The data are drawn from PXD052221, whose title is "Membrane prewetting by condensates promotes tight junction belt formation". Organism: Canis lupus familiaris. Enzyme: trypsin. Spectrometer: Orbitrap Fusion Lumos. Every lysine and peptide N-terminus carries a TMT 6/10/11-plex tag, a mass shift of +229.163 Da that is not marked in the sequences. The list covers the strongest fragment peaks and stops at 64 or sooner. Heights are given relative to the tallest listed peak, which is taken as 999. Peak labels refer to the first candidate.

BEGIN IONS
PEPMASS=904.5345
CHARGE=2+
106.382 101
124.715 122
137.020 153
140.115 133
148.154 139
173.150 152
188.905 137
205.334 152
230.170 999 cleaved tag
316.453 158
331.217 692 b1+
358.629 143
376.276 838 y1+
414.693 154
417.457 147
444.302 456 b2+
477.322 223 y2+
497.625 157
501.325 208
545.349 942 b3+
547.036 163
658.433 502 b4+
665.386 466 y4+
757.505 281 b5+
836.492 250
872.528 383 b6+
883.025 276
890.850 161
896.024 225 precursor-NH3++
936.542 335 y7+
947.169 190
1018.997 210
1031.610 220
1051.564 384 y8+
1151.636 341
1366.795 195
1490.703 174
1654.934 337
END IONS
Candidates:
1. TLTLVDTGIGMTK (tentative)
2. TLTIVDTGIGMTK (tentative)